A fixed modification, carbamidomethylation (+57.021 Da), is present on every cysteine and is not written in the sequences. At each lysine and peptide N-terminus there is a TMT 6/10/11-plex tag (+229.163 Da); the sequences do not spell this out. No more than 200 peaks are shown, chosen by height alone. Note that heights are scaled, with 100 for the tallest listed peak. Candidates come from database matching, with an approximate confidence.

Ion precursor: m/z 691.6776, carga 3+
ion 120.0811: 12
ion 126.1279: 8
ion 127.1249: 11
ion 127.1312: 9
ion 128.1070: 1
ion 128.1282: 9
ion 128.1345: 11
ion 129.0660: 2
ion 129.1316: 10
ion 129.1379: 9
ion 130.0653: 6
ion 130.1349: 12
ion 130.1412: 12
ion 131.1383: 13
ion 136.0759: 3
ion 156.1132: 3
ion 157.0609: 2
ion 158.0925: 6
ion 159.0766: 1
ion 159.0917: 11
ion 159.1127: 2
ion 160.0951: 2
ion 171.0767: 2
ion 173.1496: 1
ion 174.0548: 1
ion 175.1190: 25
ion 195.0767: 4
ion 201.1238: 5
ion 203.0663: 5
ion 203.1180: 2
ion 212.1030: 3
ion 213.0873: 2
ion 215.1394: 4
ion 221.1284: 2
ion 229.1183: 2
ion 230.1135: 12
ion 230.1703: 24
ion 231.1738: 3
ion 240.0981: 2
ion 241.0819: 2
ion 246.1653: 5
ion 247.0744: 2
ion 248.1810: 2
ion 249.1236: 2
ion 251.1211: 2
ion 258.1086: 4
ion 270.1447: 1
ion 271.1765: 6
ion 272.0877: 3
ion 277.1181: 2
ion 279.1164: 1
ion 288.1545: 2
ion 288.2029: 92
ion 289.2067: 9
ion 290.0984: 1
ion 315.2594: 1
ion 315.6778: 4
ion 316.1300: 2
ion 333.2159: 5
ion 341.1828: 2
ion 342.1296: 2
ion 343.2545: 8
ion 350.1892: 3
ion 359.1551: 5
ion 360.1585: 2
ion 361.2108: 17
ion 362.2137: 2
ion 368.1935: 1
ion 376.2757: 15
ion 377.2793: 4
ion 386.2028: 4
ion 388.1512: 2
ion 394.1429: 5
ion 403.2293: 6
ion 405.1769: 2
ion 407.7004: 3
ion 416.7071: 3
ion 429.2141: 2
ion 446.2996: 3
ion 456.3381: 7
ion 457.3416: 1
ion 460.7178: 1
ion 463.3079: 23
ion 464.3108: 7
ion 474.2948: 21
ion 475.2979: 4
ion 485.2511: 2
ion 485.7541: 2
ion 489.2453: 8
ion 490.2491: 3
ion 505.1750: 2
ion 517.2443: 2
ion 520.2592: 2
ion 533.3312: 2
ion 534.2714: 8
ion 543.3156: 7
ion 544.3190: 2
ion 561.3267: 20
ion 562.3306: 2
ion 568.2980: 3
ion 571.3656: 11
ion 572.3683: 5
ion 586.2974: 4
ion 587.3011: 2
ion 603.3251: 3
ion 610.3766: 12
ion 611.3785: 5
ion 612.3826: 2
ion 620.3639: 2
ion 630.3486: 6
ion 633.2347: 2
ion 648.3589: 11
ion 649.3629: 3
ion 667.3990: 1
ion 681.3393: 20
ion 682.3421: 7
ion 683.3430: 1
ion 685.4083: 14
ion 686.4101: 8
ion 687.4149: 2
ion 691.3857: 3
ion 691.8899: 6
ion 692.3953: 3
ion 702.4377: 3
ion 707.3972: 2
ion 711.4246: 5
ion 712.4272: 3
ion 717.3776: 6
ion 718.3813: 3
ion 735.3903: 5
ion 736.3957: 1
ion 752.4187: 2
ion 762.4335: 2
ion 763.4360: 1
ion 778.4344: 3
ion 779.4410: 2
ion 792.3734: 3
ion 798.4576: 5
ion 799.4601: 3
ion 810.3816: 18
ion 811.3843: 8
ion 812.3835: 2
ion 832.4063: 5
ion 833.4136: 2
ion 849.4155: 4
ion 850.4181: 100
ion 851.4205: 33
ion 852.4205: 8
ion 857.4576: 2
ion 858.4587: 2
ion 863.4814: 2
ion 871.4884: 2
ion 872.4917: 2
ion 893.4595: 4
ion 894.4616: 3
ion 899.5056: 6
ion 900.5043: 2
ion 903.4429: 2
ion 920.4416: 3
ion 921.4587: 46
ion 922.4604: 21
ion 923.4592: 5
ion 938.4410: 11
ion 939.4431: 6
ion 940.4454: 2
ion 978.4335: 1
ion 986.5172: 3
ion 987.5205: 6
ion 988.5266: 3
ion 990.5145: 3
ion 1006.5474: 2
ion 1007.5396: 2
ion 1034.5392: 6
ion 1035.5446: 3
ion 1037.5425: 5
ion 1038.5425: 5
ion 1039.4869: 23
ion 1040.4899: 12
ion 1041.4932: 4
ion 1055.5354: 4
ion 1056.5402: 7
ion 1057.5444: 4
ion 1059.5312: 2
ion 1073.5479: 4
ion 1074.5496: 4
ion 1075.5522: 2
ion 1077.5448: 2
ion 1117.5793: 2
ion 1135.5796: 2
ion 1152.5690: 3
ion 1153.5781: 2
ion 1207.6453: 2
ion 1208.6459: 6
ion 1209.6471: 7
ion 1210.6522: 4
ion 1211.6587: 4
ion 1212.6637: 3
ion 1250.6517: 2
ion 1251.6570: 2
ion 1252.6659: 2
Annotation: y(1) +R = 175.1190; y(2) +L = 288.2029; y(3) +D = 403.2293; y(4) +M = 534.2714; y(5) +F = 681.3393; y(6) +E = 810.3816; y(7) +Q = 938.4410; y(8) +T = 1039.4869; y(9) +I = 1152.5690; b(1) +M = 361.2108; b(2) +L = 474.2948; b(3) +S = 561.3267; b(4) +S = 648.3589; b(5) +S = 735.3903; b(6) +D = 850.4181; b(7) +A = 921.4587; b(8) +I = 1034.5392; b(9) +T = 1135.5796; y(1)-NH3 = 158.0925; y(2)-NH3 = 271.1765; y(3)-NH3 = 386.2028; y(4)-NH3 = 517.2443; y(6)-H2O = 792.3734; y(7)-H2O++ = 460.7178; b(3)-H2O = 543.3156; b(4)-H2O = 630.3486; b(5)-H2O = 717.3776; b(6)-H2O = 832.4063; b(7)-H2O = 903.4429; b(9)-H2O = 1117.5793; a(1) = 333.2159; a(2) = 446.2996; a(3) = 533.3312; a(4) = 620.3639; a(5) = 707.3972; a(7) = 893.4595; a(8) = 1006.5474; internal LS = 201.1238; internal SD = 203.0663; internal TQ-H2O = 212.1030; internal IT = 215.1394; internal DL = 229.1183; internal TQ = 230.1135; internal QE-H2O = 240.0981; internal MD = 247.0744; internal EF-CO = 249.1236; internal FM-CO = 251.1211; internal QE = 258.1086; internal LSS-H2O = 270.1447; internal SSD-H2O = 272.0877; internal EF = 277.1181; internal FM = 279.1164; internal LSS = 288.1545; internal SSD = 290.0984; internal TQE = 359.1551; internal MDL = 360.1585; internal FMD = 394.1429; internal QEF = 405.1769; F immonium = 120.0811; tag ion = 230.1703; tag reporter = 126.1279; tag reporter = 127.1249; tag reporter = 127.1312; tag reporter = 128.1282; tag reporter = 128.1345; tag reporter = 129.1316; tag reporter = 129.1379; tag reporter = 130.1349; tag reporter = 130.1412; tag reporter = 131.1383; tag ion isotope = 231.1738; y(2) isotope = 289.2067; b(1) isotope = 362.2137; b(2) isotope = 475.2979; b(3)-H2O isotope = 544.3190; b(3) isotope = 562.3306; b(4) isotope = 649.3629; y(5) isotope = 682.3421; y(5) 2nd isotope = 683.3430; b(5)-H2O isotope = 718.3813; b(5) isotope = 736.3957; y(6) isotope = 811.3843; y(6) 2nd isotope = 812.3835; b(6)-H2O isotope = 833.4136; b(6) isotope = 851.4205; b(6) 2nd isotope = 852.4205; a(7) isotope = 894.4616; b(7) isotope = 922.4604; b(7) 2nd isotope = 923.4592; y(7) isotope = 939.4431; y(7) 2nd isotope = 940.4454; b(8) isotope = 1035.5446; y(8) isotope = 1040.4899; y(8) 2nd isotope = 1041.4932; y(9) isotope = 1153.5781
Peptide: MLSSSDAITQEFMDLR
P(correct): 0.99
Modified residues: only the fixed ones; Monoisotopic mass: 2072.0121 Da; Matched intensity: 68%; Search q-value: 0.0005; From protein: Microtubule-actin cross-linking factor 1, isoforms 1/2/3/4/5 (MACF1, Q9UPN3); Residues: 1374-1389; Taxon: Homo sapiens; Neutral mass: 2072.011 Da; Residues the ladder does not order: none
Probably mixed in: LLDNWDSVTSTFSK/3 at m/z 691.04, with y(1) = 376.2757; b(2) = 456.3381; y(2) = 463.3079; b(3) = 571.3656; y(3) = 610.3766; b(4) = 685.4083; y(4) = 711.4246; y(5) = 798.4576; b(5) = 871.4884; y(6) = 899.5056; b(6) = 986.5172; b(7) = 1073.5479

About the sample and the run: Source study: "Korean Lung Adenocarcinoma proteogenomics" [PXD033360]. The sample was prepared from Homo sapiens. Sample conditions: material: lung tissue; clinical group: never-smoker lung adenocarcinoma without EGFR or ALK alteration; extract: tryptic peptides, high-pH reversed-phase fraction, global proteome; fraction: 10. The proteins were cleaved with trypsin. Run on Q Exactive, fragmented with HCD.